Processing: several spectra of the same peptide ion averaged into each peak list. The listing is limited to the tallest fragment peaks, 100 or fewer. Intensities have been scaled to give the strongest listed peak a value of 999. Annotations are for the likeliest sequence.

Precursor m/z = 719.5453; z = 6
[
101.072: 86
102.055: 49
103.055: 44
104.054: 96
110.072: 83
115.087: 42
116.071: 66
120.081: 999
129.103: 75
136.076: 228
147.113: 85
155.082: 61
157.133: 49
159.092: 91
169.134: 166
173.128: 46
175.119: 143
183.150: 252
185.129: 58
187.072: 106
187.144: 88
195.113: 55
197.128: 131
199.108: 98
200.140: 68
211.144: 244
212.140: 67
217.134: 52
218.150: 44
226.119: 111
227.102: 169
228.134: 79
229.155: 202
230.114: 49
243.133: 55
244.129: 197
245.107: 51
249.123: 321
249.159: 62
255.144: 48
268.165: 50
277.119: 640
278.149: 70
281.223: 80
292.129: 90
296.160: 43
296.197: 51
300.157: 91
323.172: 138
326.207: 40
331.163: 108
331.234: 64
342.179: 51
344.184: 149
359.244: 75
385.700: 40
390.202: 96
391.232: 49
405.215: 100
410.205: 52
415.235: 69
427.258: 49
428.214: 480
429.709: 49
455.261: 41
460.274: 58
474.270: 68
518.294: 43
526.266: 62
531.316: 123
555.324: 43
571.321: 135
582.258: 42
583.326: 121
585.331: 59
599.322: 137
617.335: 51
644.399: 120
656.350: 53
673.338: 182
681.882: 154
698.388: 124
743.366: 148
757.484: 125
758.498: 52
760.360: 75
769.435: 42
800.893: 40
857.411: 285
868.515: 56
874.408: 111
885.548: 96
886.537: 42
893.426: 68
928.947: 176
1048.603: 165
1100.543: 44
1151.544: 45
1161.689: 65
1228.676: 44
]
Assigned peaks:
147.113 y1+ +K
331.234 y3+ +AI
599.322 y5+ +MH
656.350 y6+ +G
769.435 y7+ +L
681.882 y13++
129.103 y1-H2O+
197.128 b2-H2O+
296.197 b3-H2O+
187.144 a2+
101.072 imm(Q)
102.055 imm(E)
104.054 imm(M)
110.072 imm(H)
120.081 imm(F)
Possible peptides:
1) LTVEDLTGGNFTITNGGVFGSLMSTPIINPPQSAILGMHAIK 0.60

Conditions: The sample was prepared from Escherichia coli. The technique used to fragment the peptides was HCD.